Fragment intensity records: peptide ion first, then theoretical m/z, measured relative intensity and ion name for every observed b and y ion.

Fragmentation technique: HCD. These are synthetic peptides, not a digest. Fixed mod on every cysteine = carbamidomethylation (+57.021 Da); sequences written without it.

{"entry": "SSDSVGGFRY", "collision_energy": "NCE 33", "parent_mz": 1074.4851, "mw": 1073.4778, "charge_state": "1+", "MZ": [175.071, 290.098, 338.182, 377.130, 476.199, 485.251, 533.220, 542.272, 590.242, 599.294, 698.362, 737.310, 785.394, 893.411, 900.421], "intensity": [1.77, 2.45, 2.76, 7.95, 1.65, 1.70, 1.75, 2.19, 2.33, 4.98, 4.50, 1.81, 100.00, 13.17, 4.64], "assignment": ["b2", "b3", "y2", "b4", "b5", "y3", "b6", "y4", "b7", "y5", "y6", "b8", "y7", "b9", "y8"]}

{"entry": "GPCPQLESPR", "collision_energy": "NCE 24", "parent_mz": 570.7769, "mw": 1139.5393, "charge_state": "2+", "MZ": [155.081, 175.119, 272.172, 315.112, 359.204, 365.198, 412.165, 413.725, 488.246, 493.740, 540.224, 542.266, 601.330, 653.308, 729.389, 782.350, 826.442, 869.382, 986.472], "intensity": [6.99, 0.84, 3.27, 53.47, 9.53, 0.29, 1.13, 7.39, 7.73, 20.21, 2.14, 4.61, 5.76, 3.23, 2.97, 4.17, 100.00, 1.03, 14.21], "assignment": ["b2", "y1", "y2", "b3", "y3", "y6++", "b4", "y7++", "y4", "y8++", "b5", "y9++", "y5", "b6", "y6", "b7", "y7", "b8", "y8"]}

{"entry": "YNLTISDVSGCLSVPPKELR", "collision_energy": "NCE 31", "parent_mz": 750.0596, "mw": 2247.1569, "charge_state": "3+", "MZ": [175.119, 278.114, 288.203, 370.227, 391.198, 492.245, 642.393, 671.861, 721.395, 739.446, 822.425, 838.515, 878.967, 916.467, 929.491, 986.033, 1255.683, 1342.715], "intensity": [20.25, 50.78, 11.61, 7.95, 4.34, 4.07, 4.35, 9.41, 9.34, 100.00, 25.27, 4.46, 16.69, 8.08, 17.14, 12.02, 3.58, 10.99], "assignment": ["y1", "b2", "y2", "y6++", "b3", "b4", "y5", "y12++", "y13++", "y6", "y15++", "y7", "y16++", "b17++", "y17++", "y18++", "y11", "y12"]}

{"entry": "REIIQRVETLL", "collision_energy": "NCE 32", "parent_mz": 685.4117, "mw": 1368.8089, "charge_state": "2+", "MZ": [132.102, 245.186, 286.151, 320.692, 346.234, 398.743, 399.235, 448.277, 512.319, 512.799, 563.322, 607.361, 619.864, 640.378, 730.446, 858.504, 971.588, 1084.672, 1213.715], "intensity": [11.82, 33.08, 22.34, 5.38, 3.39, 47.07, 23.00, 11.50, 30.42, 100.00, 39.84, 4.29, 61.91, 26.46, 7.85, 17.35, 26.68, 39.87, 43.70], "assignment": ["y1", "y2", "b2", "b5++", "y3", "b6++", "b3", "b7++", "b4", "b8++", "b9++", "y10++", "b10++", "b5", "y6", "y7", "y8", "y9", "y10"]}

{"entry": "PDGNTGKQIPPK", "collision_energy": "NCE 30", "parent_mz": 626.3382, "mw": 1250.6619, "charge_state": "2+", "MZ": [147.113, 213.087, 244.166, 341.218, 384.151, 520.298, 577.812, 911.458, 1039.589, 1154.616], "intensity": [6.60, 4.66, 19.43, 100.00, 4.25, 25.76, 17.05, 53.12, 13.20, 4.84], "assignment": ["y1", "b2", "y2", "y3", "b4", "y10++", "y11++", "b9", "y10", "y11"]}

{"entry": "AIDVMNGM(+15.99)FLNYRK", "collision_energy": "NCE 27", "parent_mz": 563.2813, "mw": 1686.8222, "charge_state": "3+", "MZ": [147.113, 185.128, 300.155, 303.214, 399.224, 466.277, 522.768, 579.790, 645.310, 693.404, 694.844, 752.358, 808.900, 840.473, 987.508, 1044.530, 1158.572, 1289.613], "intensity": [2.75, 21.77, 15.21, 1.68, 1.99, 3.08, 3.96, 14.43, 32.28, 4.26, 19.59, 100.00, 1.43, 5.63, 1.15, 3.33, 4.76, 1.61], "assignment": ["y1", "b2", "b3", "y2", "b4", "y3", "y8++", "y9++", "y10++", "y5", "y11++", "y12++", "y13++", "y6", "y7", "y8", "y9", "y10"]}

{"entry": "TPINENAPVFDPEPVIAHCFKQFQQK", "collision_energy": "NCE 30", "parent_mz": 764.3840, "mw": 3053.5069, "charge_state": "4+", "MZ": [147.113, 199.108, 275.171, 312.192, 403.230, 426.235, 477.264, 544.289, 550.298, 555.277, 557.279, 619.654, 625.809, 657.996, 661.327, 669.320, 678.357, 717.869, 740.357, 767.403, 772.393, 806.452, 815.930, 837.410, 880.451, 928.977, 936.479, 953.520, 986.491, 1060.025, 1083.547, 1109.559, 1113.551, 1198.574, 1250.610, 1250.626, 1321.647], "intensity": [1.35, 14.89, 3.89, 1.09, 2.71, 4.09, 0.79, 18.19, 5.77, 5.54, 1.20, 13.89, 4.46, 0.93, 7.63, 12.81, 6.79, 12.45, 76.95, 6.90, 3.37, 2.97, 100.00, 2.08, 7.42, 72.12, 28.15, 5.17, 14.14, 12.12, 1.29, 2.39, 5.24, 10.43, 5.67, 5.67, 5.26], "assignment": ["y1", "b2", "y2", "b3", "y3", "b4", "y7++", "y13+++", "y4", "b5", "y8++", "y15+++", "y9++", "y16+++", "y10++", "b6", "y5", "y11++", "b7", "y12++", "y19+++", "y6", "y13++", "b8", "y14++", "y15++", "b9", "y7", "y16++", "y17++", "b10", "y18++", "y8", "b11", "y9", "y21++", "y10"]}

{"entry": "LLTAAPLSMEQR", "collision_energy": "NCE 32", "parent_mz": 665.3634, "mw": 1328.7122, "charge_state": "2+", "MZ": [175.119, 227.175, 303.178, 328.223, 399.260, 430.718, 432.220, 466.237, 470.297, 563.261, 608.821, 650.293, 763.377, 860.429, 931.467, 1002.504, 1103.551, 1216.635], "intensity": [8.20, 15.95, 7.21, 6.73, 3.79, 16.74, 2.69, 4.47, 3.50, 2.36, 0.55, 10.08, 4.62, 100.00, 23.54, 16.88, 26.17, 1.38], "assignment": ["y1", "b2", "y2", "b3", "b4", "y7++", "y3", "y8++", "b5", "y4", "y11++", "y5", "y6", "y7", "y8", "y9", "y10", "y11"]}